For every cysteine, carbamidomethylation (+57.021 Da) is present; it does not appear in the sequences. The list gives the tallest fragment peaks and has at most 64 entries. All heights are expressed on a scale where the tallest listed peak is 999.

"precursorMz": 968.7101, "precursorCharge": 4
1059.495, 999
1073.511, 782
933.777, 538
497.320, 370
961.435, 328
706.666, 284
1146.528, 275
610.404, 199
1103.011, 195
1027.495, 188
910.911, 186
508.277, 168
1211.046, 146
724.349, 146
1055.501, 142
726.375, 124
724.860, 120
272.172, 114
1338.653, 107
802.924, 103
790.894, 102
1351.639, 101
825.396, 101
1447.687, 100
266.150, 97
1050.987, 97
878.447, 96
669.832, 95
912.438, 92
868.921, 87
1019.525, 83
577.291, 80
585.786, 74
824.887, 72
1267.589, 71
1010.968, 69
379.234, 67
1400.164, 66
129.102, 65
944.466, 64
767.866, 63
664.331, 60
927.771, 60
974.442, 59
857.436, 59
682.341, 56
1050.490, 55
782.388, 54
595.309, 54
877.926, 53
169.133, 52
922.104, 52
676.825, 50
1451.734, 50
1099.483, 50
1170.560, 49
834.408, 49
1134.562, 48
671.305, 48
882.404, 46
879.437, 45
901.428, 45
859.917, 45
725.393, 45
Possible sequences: {"VKLEGSENSEPPALESSPVTGDNSPSEDFM(+15.99)DIPKPR": "99%"}
Mods: oxidation on M30
Precursor mass error: +0.2 ppm
Bonds covered: 20 of 35
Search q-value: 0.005
From protein: Transcription regulatory protein SNF2 (SNF2, P22082)
Protein positions: 1455-1490
Protein's organism: Saccharomyces cerevisiae
Precursor neutral mass: 3870.811 Da
Stretches of unproven order: V1-N8, P12-A13, P25-E27, D28-D31, P33-K34, P35-R36
Peak identities: 266.150: PPA internal, 272.172: y2, 379.234: PPAL internal, 497.320: y4, 508.277: PPALE internal, 585.786: b11²⁺, 595.309: PPALES internal, 610.404: y5, 669.832: b13²⁺, 706.666: y19³⁺, 724.349: y12²⁺, 726.375: b14²⁺, 767.866: y13²⁺, 782.388: b15-NH3²⁺, 790.894: b15²⁺, 824.887: y14²⁺, 834.408: b16²⁺, 857.436: b8, 868.921: b17-H2O²⁺, 877.926: b17²⁺, 882.404: y15²⁺, 901.428: y25³⁺, 910.911: y16²⁺, 933.777: y26³⁺, 944.466: b9, 961.435: y17²⁺, 1010.968: y18²⁺, 1027.495: y19-CH4SO²⁺, 1050.490: y19-H2O²⁺, 1050.987: y19-NH3²⁺, 1055.501: b10-H2O, 1059.495: y19²⁺, 1073.511: b10, 1103.011: y20²⁺, 1134.562: y9, 1146.528: y21²⁺, 1170.560: b11, 1211.046: y22²⁺, 1267.589: y23²⁺, 1338.653: b13, 1351.639: y25²⁺, 1400.164: y26²⁺, 1447.687: y12, 1451.734: b14

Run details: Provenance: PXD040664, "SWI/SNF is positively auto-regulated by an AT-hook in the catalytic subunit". The sample originates from Saccharomyces cerevisiae. Sample details: material: purified SWI/SNF complex bound to nucleosomes; treatment: BS3 crosslinking; dose: 115 uM BS3; time: 2 h crosslinking. Digestion of the proteins employed trypsin. Measured on LTQ Orbitrap Elite (HCD).